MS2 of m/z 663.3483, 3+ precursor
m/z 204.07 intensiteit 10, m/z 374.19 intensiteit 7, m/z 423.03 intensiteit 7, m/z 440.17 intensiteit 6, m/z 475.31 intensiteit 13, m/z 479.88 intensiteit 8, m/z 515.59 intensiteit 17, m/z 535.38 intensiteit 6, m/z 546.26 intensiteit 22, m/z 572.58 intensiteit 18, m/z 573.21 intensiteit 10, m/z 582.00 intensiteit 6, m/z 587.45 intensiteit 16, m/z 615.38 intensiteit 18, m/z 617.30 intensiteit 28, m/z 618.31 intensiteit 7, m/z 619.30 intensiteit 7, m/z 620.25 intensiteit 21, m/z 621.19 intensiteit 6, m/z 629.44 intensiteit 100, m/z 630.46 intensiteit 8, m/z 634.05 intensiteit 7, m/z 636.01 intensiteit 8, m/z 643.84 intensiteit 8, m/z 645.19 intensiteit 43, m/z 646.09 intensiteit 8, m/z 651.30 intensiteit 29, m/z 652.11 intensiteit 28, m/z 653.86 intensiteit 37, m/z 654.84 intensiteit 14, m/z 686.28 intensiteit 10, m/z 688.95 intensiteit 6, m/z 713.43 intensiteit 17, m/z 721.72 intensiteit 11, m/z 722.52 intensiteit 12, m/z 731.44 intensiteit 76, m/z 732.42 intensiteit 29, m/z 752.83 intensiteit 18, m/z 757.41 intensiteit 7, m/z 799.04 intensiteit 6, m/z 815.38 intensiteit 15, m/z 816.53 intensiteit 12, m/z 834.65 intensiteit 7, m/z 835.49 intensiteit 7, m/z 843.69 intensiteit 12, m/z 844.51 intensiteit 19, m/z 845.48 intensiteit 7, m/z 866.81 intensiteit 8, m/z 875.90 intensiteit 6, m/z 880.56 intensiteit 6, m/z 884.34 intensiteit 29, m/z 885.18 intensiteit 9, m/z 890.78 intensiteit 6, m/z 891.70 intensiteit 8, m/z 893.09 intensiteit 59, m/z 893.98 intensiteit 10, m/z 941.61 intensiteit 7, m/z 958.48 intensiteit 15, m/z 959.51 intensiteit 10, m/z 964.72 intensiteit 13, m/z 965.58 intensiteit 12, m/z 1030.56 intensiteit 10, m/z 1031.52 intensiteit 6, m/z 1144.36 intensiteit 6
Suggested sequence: DLKESLESGANINAATAVGK
ID confidence: very strong, 99%
Calculated mass: 1987.0222 Da
Matched intensity: 54%
Backbone bonds with an ion: 12 of 19
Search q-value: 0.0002
From protein: Large ribosomal subunit protein uL18c (CHLRE_01g052100v5, A8HNJ8)
Residues: 85-104
Order not shown by the fragments: D1-L2, K3-S5, L6-E7, S8-A10, G19-K20
Annotation:
y2+ 204.07
y4+ 374.19
y5+ 475.31
y6+ 546.26
y7+ 617.30
y8+ 731.44
y9+ 844.51
y10+ 958.48
y10++ 479.88
y18++ 880.56
b5+ 573.21
b7+ 815.38
b10+ 1030.56
b12++ 629.44
b14++ 721.72
b15++ 757.41
b17++ 843.69
b18++ 893.09
b12-H2O++ 620.25
b16-H2O++ 799.04
y11++ or b10++ 515.59
y13++ or y18+++ 587.45
b6+ or b13++ 686.28
y7+ M+1 618.31
y8+ M+1 732.42
y9+ M+1 845.48
b10+ M+1 1031.52

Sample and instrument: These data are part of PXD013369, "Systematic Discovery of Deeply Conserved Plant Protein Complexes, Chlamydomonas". Sample: Chlamydomonas reinhardtii. Sample conditions: run type: fraction series; strain: UTEX 2337 (cell wall-less); material: whole cells; extract: nuclear extract (CelLytic PN kit); method: size exclusion fractionation (BioSep-SEC-s4000), Orbitrap Fusion; fraction: 14. The digestion used trypsin. Fragments were measured at unit resolution, so match them within 0.5 m/z.